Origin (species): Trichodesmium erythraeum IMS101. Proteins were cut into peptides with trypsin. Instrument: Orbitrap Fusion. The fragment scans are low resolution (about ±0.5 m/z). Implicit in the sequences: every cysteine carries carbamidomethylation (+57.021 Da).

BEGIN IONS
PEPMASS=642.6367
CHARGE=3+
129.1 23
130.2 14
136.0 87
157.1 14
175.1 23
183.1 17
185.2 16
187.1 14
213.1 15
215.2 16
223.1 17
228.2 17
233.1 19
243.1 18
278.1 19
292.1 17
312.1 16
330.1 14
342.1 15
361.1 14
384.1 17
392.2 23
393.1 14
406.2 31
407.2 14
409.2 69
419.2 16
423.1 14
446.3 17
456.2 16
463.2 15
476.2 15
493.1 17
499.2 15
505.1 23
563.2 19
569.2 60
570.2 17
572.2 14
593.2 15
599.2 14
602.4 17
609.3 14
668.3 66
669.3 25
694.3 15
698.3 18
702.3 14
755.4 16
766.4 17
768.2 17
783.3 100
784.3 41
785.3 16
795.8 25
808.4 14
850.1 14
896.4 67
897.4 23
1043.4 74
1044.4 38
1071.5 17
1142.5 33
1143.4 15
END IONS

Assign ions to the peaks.
  175.1 y1
  312.1 y2
  409.2 y3
  569.2 y4
  668.3 y5
  783.3 y6
  896.4 y7
  1043.4 y8
  1142.5 y9
  493.1 b4
  233.1 b2-H2O
  361.1 b3-H2O
  476.2 b4-NH3
  223.1 a2
  392.2 y6²⁺ or y3-NH3
  572.2 b9²⁺ or y9²⁺
  136.0 imm Y
  570.2 y4 isotope
  669.3 y5 isotope
  897.4 y7 isotope
  1044.4 y8 isotope

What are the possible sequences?
YSQNYQVFLDVCPHR (very high)

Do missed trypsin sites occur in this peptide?
None present.

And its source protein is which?
Pheophorbide a oxygenase (Tery_3793, Q10Y35), residues 42 to 56.

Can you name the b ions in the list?
b4.